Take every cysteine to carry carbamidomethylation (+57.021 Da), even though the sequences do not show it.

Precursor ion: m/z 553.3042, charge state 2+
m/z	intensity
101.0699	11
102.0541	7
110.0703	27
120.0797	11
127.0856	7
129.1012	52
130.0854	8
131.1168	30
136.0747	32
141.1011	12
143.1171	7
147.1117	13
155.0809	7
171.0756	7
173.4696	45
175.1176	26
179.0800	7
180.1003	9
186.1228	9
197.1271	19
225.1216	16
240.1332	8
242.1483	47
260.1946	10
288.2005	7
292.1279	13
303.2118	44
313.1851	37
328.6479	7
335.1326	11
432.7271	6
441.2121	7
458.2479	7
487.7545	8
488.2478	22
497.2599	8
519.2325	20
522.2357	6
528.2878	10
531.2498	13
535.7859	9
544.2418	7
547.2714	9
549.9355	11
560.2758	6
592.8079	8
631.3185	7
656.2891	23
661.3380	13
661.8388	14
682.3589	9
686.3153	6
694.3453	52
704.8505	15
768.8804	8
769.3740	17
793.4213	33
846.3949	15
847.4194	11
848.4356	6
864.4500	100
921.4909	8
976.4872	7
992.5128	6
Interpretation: LQAVFEDKR
Match confidence: very high, 99%
Modifications: none
Monoisotopic mass: 1104.5928 Da
Precursor error: +1.0 ppm
Intensity explained: 42%
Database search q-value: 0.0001
Observed mass: 1104.594 Da
Order not shown by the fragments: F5-D7
Peak labels: y1 = 175.1176, y2 = 303.2118, y5 = 694.3453, y6 = 793.4213, y7 = 864.4500, y7²⁺ = 432.7271, y8 = 992.5128, b2 = 242.1483, b3 = 313.1851, y7-NH3 = 847.4194, y8-H2O²⁺ = 487.7545, y8-NH3²⁺ = 488.2478, b2-NH3 = 225.1216, Q immonium = 101.0699, E immonium = 102.0541, F immonium = 120.0797

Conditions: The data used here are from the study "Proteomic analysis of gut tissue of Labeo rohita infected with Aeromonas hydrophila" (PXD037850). The sample material stems from Labeo rohita. The sample: material: intestine tissue; treatment: vehicle (PBS injection); time: 48 hours post infection. Digestion: trypsin. Instrument and fragmentation method: Orbitrap Fusion, HCD.